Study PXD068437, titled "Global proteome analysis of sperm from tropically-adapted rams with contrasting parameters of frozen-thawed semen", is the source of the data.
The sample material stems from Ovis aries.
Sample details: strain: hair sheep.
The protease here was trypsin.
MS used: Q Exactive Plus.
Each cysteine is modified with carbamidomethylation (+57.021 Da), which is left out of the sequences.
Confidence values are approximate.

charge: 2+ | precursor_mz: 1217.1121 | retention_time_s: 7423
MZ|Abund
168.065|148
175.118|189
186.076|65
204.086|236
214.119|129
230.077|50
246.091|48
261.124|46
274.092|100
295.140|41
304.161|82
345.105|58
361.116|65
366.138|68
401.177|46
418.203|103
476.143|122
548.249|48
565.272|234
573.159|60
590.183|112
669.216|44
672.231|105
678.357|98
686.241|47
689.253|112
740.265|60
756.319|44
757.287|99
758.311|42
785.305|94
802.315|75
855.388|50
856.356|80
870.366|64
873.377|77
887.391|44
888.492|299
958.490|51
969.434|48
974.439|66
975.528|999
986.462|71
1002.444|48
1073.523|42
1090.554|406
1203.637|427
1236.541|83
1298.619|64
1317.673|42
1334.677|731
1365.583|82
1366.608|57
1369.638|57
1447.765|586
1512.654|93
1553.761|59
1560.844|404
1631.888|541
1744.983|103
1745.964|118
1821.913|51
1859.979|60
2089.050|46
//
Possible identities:
1) VNMDNDIALLMLDSPIIFNER, very strong
Modified residues: none; Theoretical neutral mass: 2432.2080 Da; Explained intensity: 74%; Protein: Serine protease 55 (PRSS55, A0AC11B4T2); Taxon: Ovis aries; Neutral mass: 2432.210 Da
Peaks accounted for: 175.118 -> y1, 214.119 -> b2, 230.077 -> DN internal, 246.091 -> NM internal, 304.161 -> y2, 345.105 -> DND internal, 361.116 -> NMD internal, 401.177 -> y3-NH3, 418.203 -> y3, 476.143 -> MDND internal, 548.249 -> y4-NH3, 565.272 -> y4, 672.231 -> b6-NH3, 678.357 -> y5, 689.253 -> b6, 785.305 -> b7-NH3, 856.356 -> b8-NH3, 873.377 -> b8, 888.492 -> y7, 958.490 -> y8-NH3, 969.434 -> b9-NH3, 975.528 -> y8, 986.462 -> b9, 1073.523 -> y9-NH3, 1090.554 -> y9, 1203.637 -> y10, 1334.677 -> y11, 1447.765 -> y12, 1560.844 -> y13, 1631.888 -> y14, 1744.983 -> y15, 1859.979 -> y16, 2089.050 -> y18